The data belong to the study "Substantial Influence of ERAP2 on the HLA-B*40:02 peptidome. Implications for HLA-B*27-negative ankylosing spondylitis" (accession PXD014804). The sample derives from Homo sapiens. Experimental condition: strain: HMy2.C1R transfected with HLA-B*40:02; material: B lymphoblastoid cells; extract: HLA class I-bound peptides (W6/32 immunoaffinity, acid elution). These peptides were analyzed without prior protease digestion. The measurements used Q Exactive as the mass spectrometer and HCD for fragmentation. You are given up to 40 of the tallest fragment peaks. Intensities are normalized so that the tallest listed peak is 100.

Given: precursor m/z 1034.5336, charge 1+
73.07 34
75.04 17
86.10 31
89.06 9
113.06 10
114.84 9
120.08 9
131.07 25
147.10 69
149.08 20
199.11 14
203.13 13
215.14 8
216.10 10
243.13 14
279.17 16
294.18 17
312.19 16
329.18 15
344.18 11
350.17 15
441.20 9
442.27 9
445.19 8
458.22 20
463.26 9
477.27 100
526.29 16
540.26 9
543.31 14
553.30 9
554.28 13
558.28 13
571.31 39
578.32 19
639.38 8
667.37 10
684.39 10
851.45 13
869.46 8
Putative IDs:
* VDIETPTLF: 90%
Modified residues: none; Chemical formula: C48H75N9O16; Precursor error: -6.6 ppm; Matched intensity: 37%; Protein's organism: Homo sapiens; Neutral mass: 1033.526 Da; Residues whose order the peaks leave open: V1-E4, P6-T7
Annotated peaks:
y_2: 279.17
y_4: 477.27
y_5: 578.32
b_5: 558.28
b_8: 869.46
b_5-H2O: 540.26
b_8-H2O: 851.45
internal PTL-H2O: 294.18
internal PTL: 312.19
internal IET: 344.18
imm. L/I: 86.10
imm. F: 120.08